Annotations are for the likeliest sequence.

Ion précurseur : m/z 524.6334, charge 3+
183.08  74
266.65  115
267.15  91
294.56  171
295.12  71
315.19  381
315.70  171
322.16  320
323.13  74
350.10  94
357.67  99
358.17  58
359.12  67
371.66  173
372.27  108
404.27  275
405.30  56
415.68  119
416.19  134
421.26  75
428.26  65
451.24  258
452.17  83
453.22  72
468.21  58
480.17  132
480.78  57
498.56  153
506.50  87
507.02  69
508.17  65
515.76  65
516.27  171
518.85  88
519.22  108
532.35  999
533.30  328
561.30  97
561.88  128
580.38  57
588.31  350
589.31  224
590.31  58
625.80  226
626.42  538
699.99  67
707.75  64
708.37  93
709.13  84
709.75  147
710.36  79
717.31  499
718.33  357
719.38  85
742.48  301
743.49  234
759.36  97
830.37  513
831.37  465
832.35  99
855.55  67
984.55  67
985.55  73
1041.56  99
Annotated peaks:
mz,ion
322.16,y2
451.24,y3
588.31,y4
294.56,y4(2+)
717.31,y5
359.12,y5(2+)
830.37,y6
416.19,y6(2+)
404.27,b1
532.35,b2
266.65,b2(2+)
742.48,b4
855.55,b5
428.26,b5(2+)
984.55,b6
561.30,b7(2+)
625.80,b8(2+)
315.19,y7(3+) or b3(2+)
518.85,precursor-H2O(3+)
405.30,b1+i
452.17,y3+i
533.30,b2+i
Best match: [+304.2071]-VQPLIEHEFR (confidence 99%)
Molecular formula: C66[13C]7H115N17[15N]2O19
Calculated mass: 1570.8792 Da
Error: -0.5 ppm
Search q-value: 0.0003
Source protein: NACHT domain-containing protein (KY5_5714c, A0A291QGJ9)
Residues: 68-77
Protein's organism: Streptomyces formicae
Observed mass: 1570.878 Da

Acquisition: Sample from Streptomyces formicae. Sample conditions: material: whole-cell biomass; medium: SFM agar; time: 5 days growth. Enzyme: trypsin. Setup: Orbitrap Eclipse, CID. Low-resolution MS/MS; allow 0.5 m/z on fragment masses.